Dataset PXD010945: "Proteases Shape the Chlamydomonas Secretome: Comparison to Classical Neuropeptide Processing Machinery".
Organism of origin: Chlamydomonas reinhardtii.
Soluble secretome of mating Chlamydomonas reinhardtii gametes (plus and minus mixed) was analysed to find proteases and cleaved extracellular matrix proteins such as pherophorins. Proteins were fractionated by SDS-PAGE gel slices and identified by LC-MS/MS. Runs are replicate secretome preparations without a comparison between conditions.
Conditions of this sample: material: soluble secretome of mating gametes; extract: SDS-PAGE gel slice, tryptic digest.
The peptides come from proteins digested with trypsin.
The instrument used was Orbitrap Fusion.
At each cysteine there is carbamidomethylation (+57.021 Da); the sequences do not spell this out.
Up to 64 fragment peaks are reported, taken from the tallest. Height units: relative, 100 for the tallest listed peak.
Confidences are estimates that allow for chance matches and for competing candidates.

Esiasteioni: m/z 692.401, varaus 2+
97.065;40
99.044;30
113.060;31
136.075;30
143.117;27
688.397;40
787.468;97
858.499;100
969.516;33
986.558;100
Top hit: AVGGLQAVLAETVR
Match probability: 0.90
Modifications: none
Molecular formula: C60H106N18O19
Calculated mass: 1382.7882 Da
Cleavages seen: 4 of 13
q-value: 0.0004
Protein: pyridoxal kinase (CHLRE_03g173800v5, A0A2K3DX85)
Position in protein: 381-394
Species: Chlamydomonas reinhardtii
Order taken from the database: A1-L5, L9-R14
Peak annotations: y6 = 688.40; y7 = 787.47; y8 = 858.50; y9 = 986.56; a2 = 143.12